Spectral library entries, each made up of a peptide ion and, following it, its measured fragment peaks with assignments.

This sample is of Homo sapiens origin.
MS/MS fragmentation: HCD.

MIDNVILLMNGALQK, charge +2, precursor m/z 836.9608
ion 147.113: 49 "y1"
ion 172.116: 145
ion 214.119: 58 "NV internal"
ion 217.137: 542 "a2"
ion 227.176: 46 "IL internal"
ion 230.078: 208 "DN internal"
ion 242.150: 89 "LQ internal"
ion 243.110: 62 "NGA internal"
ion 245.132: 222 "b2"
ion 257.161: 73 "y2-H2O"
ion 258.145: 115 "y2-NH3"
ion 271.184: 50
ion 275.172: 109 "y2"
ion 299.179: 90
ion 301.151: 53
ion 327.202: 69 "NVI internal"
ion 329.147: 354 "DNV internal"
ion 343.162: 107 "IDN internal"
ion 356.193: 73 "NGAL internal"
ion 360.159: 175 "b3"
ion 388.255: 185 "y3"
ion 397.210: 66
ion 414.243: 59
ion 425.202: 104
ion 429.181: 98
ion 442.230: 220 "IDNV internal"
ion 443.160: 50
ion 446.207: 52 "a4"
ion 457.176: 114 "b4-NH3"
ion 459.293: 81 "y4"
ion 460.187: 132
ion 470.208: 64
ion 474.202: 237 "b4"
ion 480.246: 50
ion 516.315: 198 "y5"
ion 528.250: 212
ion 538.298: 69
ion 545.276: 188 "a5"
ion 555.315: 132
ion 556.245: 279 "b5-NH3"
ion 573.271: 501 "b5"
ion 583.292: 75
ion 600.318: 56
ion 613.334: 71 "y6-NH3"
ion 630.359: 347 "y6"
ion 641.334: 127
ion 651.380: 55
ion 668.404: 96
ion 669.327: 137 "b6-NH3"
ion 686.353: 148 "b6"
ion 696.379: 67
ion 713.400: 60
ion 761.398: 621 "y7"
ion 782.408: 80 "b7-NH3"
ion 799.436: 90 "b7"
ion 857.455: 50 "y8-NH3"
ion 874.482: 608 "y8"
ion 970.545: 68 "y9-NH3"
ion 987.567: 872 "y9"
ion 1083.622: 80 "y10-NH3"
ion 1100.651: 1000 "y10"
ion 1199.723: 89 "y11"
ion 1313.765: 70 "y12"
ion 1428.797: 148 "y13"
Estimated probability: 0.99